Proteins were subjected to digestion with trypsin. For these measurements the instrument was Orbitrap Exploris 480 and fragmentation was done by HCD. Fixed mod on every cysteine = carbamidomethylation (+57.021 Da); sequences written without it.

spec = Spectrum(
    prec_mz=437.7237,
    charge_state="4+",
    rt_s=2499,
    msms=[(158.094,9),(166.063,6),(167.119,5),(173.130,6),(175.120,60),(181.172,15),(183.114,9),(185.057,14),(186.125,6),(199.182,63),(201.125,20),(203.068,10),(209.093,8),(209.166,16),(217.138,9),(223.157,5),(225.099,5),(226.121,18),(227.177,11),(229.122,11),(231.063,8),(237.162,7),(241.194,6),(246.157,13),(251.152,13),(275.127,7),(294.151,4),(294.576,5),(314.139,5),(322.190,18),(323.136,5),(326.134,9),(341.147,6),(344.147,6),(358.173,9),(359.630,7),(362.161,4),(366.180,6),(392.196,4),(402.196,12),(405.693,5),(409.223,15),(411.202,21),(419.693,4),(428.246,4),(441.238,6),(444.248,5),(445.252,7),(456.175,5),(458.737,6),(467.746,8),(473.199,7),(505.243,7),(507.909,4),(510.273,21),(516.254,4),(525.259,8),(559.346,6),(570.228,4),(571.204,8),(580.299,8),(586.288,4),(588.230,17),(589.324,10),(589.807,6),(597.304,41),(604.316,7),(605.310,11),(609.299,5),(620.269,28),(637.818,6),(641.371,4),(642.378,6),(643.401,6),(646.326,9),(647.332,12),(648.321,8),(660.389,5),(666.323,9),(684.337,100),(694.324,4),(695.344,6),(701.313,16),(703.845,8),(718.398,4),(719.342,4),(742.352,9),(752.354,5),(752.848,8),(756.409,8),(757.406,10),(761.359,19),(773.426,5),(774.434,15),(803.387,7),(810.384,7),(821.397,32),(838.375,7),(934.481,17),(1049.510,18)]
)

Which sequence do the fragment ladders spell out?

Taking the precursor at m/z 437.7237 with its charge of 4+, we get a neutral mass of 1746.866 Da.

y ions: C-terminus first, starting mass water plus a proton (19.018):
y1 175.120: +156.102 = R
y2 246.157: +71.037 = A
y3 409.223: +163.066 = Y
y4 510.273: +101.050 = T
y5 597.304: +87.031 = S
y6 684.337: +87.033 = S
y7 821.397: +137.060 = H
y8 934.481: +113.084 = L/I
y9 1049.510: +115.029 = D
The whole peptide (MH+) lies 698.36 above the last y ion, matching an unresolved gap

From these steps alone: [698.36 Da]DLHSSTYAR. Any L could be I.

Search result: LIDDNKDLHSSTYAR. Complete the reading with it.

698.36: LIDDNK, 698.360 by calculation
The whole peptide comes to 1746.854 Da, against 1746.866 measured.

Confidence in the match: 99%
Fragment annotation:
ion	m/z
y1-NH3	158.094
y1	175.120
a2	199.182
int(ID-CO)	201.125
int(DD-CO)	203.068
b2-H2O	209.166
int(LH-CO)	223.157
int(HS)	225.099
b2	227.177
int(ID)	229.122
int(DD)	231.063
y2	246.157
int(LH)	251.152
int(IDD)	344.147
int(DNK)	358.173
int(DLH)	366.180
y3-NH3	392.196
y7-H2O²⁺	402.196
y3	409.223
y7²⁺	411.202
y8-H2O²⁺	458.737
y8²⁺	467.746
y13³⁺	507.909
y4	510.273
y9-H2O²⁺	516.254
y9²⁺	525.259
y10-H2O²⁺	580.299
y5	597.304
y11-NH3²⁺	637.818
y11²⁺	646.326
y6-H2O	666.323
y6	684.337
y12²⁺	703.845
y13-H2O²⁺	752.354
y13-NH3²⁺	752.848
y13²⁺	761.359
y7-H2O	803.387
y7	821.397
y8	934.481
y9	1049.510